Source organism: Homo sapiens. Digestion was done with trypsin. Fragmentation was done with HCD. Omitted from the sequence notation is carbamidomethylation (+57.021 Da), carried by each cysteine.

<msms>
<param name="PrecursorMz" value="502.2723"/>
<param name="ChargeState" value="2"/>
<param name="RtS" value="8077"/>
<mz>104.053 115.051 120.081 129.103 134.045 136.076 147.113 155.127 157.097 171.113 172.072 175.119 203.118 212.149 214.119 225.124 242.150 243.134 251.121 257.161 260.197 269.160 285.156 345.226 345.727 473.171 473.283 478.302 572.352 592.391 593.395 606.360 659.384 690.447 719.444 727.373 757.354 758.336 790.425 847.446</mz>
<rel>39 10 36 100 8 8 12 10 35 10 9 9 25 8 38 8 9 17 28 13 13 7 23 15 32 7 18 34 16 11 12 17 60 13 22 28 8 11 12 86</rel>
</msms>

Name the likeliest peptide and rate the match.
(+43.01)-IGMSVNAIR
ID confidence: very strong, 99%
Also possible: none

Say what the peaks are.
104.053 -> imm. M, 129.103 -> a1+, 157.097 -> b1+, 175.119 -> y1+, 214.119 -> b2+, 285.156 -> int. VNA, 473.283 -> y4+, 572.352 -> y5+, 659.384 -> y6+, 790.425 -> y7+, 847.446 -> y8+